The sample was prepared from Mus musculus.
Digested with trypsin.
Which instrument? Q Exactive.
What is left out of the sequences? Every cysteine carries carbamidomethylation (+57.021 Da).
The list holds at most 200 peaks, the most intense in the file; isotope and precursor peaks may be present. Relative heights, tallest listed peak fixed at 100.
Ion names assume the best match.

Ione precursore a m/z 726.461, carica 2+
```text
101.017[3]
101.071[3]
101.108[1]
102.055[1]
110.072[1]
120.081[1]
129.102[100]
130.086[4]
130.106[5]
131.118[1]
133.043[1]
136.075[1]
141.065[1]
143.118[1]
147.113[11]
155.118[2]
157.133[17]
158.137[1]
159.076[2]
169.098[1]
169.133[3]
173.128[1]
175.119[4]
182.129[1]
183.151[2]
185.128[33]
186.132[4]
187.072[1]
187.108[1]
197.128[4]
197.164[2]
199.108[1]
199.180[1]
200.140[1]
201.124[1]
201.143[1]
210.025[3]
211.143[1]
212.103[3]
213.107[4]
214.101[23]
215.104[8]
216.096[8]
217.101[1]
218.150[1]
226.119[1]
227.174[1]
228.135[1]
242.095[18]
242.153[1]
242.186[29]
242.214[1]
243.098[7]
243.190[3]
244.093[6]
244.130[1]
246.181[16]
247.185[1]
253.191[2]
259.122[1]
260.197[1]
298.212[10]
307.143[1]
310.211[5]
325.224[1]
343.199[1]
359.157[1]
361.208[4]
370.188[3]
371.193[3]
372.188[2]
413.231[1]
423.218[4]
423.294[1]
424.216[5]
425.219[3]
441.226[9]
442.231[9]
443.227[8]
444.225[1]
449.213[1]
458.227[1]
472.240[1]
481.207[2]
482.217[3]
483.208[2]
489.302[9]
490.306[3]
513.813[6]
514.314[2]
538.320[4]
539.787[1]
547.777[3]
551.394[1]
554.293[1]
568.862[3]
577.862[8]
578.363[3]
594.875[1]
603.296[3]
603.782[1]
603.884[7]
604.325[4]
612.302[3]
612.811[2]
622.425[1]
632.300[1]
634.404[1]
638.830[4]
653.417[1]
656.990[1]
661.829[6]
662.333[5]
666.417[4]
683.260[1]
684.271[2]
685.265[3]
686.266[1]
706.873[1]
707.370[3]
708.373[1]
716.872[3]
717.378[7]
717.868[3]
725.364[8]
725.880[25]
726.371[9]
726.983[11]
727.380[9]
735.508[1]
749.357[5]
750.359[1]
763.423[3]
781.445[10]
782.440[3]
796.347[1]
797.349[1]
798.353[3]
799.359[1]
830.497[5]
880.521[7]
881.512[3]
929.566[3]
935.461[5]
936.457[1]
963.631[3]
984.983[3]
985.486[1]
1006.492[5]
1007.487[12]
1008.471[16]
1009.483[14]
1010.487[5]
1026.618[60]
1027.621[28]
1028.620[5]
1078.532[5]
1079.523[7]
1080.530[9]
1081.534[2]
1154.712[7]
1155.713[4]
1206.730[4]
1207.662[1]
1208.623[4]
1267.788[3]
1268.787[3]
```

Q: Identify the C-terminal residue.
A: K (lysine).

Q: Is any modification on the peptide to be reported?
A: No, none.

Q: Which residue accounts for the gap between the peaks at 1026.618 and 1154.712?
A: They sit 128.094 apart, and that matches lysine (K) (residue mass 128.095).

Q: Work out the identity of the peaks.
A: 147.113 is y1 +K | 246.181 is y2 +V | 361.208 is y3 +D | 489.302 is y4 +K | 604.325 is y5 +D | 830.497 is y7 +II | 929.566 is y8 +V | 1026.618 is y9 +P | 513.813 is y9²⁺ | 1154.712 is y10 +K | 577.862 is y10²⁺ | 1267.788 is y11 +I | 634.404 is y11²⁺ | 185.128 is b2 +AI | 298.212 is b3 +I | 622.425 is b6 +KPV | 735.508 is b7 +I | 963.631 is b9 +ID | 653.417 is b12²⁺ +KDV | 129.102 is y1-H2O | 130.086 is y1-NH3 | 343.199 is y3-H2O | 594.875 is b11-H2O²⁺ | 157.133 is a2 | 310.211 is internal-PVI | 325.224 is internal-KPV | 359.157 is internal-DKD | 423.294 is internal-PVII | 458.227 is internal-DKDV | 472.240 is internal-IDKD | 538.320 is internal-PVIID | 666.417 is internal-PVIIDK | 101.108 is imm K | 130.106 is y1-H2O M+1 | 158.137 is a2 M+1 | 186.132 is b2 M+1 | 247.185 is y2 M+1 | 490.306 is y4 M+1 | 514.314 is y9²⁺ M+1 | 578.363 is y10²⁺ M+1 | 1027.621 is y9 M+1 | 1028.620 is y9 M+2 | 1155.713 is y10 M+1 | 1268.787 is y11 M+1

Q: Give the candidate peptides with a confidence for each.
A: AIIKPVIIDKDVK - near certain

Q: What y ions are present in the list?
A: y1, y2, y3, y4, y5, y7, y8, y9, y10 and y11.

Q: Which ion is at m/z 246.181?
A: At m/z 246.181 the ion is y2, which denotes the last 2 residues (VK), charge 1+.

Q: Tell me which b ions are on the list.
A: b2, b3, b6, b7, b9 and b12.